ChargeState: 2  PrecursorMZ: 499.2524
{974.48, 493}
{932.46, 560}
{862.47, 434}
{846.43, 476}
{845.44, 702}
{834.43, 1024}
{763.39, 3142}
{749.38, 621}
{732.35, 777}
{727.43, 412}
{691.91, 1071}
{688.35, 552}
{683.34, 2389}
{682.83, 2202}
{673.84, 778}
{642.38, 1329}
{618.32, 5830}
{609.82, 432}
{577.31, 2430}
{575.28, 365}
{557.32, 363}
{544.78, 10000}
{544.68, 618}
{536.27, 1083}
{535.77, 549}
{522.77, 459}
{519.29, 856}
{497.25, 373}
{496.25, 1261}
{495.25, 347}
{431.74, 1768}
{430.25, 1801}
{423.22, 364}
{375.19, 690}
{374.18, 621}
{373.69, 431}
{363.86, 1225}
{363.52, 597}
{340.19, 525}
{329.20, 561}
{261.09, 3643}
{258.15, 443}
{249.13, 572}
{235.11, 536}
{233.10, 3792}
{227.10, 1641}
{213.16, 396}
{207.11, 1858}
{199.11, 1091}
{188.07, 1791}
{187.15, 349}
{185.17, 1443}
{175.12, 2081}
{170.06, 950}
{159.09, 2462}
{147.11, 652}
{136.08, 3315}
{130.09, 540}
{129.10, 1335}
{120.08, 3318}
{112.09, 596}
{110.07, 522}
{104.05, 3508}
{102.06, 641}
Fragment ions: immonium R-NH3 = 112.09; immonium F = 120.08; immonium Y = 136.08; immonium W = 159.09; y1 = 175.12; a2 = 207.11; b2 = 235.11; y3 = 329.20; y6-NH3++ = 373.69; y4 = 430.25; y5 = 577.31; y6 = 763.39; y7 = 834.43
Assignment: YAWFTGPR, probability 0.99
Calculated monoisotopic mass: 996.4818 Da
Intensity explained: 27%
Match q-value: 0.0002
Protein: Glycoside hydrolase/deacetylase, beta/alpha-barrel (DEACI_0079, A0A8S0XUI2)
Residues: 109-116
Measured neutral mass: 996.490 Da
Residues the ladder does not order: G6-P7

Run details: The sample originates from Acididesulfobacillus acetoxydans. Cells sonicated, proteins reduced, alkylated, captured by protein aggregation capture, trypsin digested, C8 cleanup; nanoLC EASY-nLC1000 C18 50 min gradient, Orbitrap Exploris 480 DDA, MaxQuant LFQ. Experimental condition: strain: DSM 29876; material: cells; medium: anoxic basal medium with glycerol and yeast extract; time: mid-exponential phase; treatment: nitrate as electron acceptor (20 mM nitrate). Enzyme: trypsin. Instrument and fragmentation method: Orbitrap Exploris 480, HCD.